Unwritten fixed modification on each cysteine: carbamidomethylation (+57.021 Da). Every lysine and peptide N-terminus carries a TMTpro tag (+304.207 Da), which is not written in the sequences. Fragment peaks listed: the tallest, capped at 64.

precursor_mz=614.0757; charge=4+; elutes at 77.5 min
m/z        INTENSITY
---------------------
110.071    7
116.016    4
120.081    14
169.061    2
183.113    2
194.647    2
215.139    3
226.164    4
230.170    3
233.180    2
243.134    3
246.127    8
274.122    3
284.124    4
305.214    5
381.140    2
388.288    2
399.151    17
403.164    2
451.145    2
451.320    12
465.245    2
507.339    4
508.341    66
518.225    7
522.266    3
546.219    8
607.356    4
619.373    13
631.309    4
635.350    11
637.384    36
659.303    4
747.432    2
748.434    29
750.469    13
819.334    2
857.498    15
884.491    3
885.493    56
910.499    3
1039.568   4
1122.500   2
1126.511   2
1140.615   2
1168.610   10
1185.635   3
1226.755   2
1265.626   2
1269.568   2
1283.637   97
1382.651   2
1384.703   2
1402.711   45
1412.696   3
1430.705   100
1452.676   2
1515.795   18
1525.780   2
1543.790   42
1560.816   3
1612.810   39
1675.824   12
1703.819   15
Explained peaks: y1 451.320; y1++ 226.164; y2 508.341; y3 637.384; y4 750.469; y5 910.499; b1 465.245; b2 522.266; b3 635.350; b4 748.434; b5 885.493; b7 1039.568; b8 1168.610; b9 1283.637; b10 1430.705; b11 1543.790; b12 1703.819; y3-H2O 619.373; b9-H2O 1265.626; b10-H2O 1412.696; b11-H2O 1525.780; a3 607.356; a5 857.498; a8 1140.615; a10 1402.711; a11 1515.795; a12 1675.824; internal LE-CO 215.139; internal LE 243.134; internal LC-CO 246.127; internal LC 274.122; internal PGE 284.124; internal PGED 399.151; internal CLE 403.164; internal PGEDF 546.219; internal PGEDFL 659.303; imm. H 110.071; imm. F 120.081; tag ion 305.214
Best candidate: CGIIHPGEDFLCLEGK
Chance of being right: 0.55
Lower-ranked matches: CGILHPGEDFLCLEGK, probability 0.40
Leucine and isoleucine cannot be told apart here.
Precursor neutral mass: 2452.274 Da

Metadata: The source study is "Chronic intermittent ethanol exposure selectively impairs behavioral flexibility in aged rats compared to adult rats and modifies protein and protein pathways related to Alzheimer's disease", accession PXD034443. The material is from Rattus norvegicus. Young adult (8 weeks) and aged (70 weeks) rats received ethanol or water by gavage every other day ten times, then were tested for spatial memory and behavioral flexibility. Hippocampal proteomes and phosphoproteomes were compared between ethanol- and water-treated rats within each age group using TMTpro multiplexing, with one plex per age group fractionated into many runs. Sample details: material: hippocampus; time: aged (70 weeks old at start); tmt mix: ethanol gavage and water gavage rats; fraction: 3. Enzymatic digestion was performed using trypsin. Spectrometer: Q Exactive HF.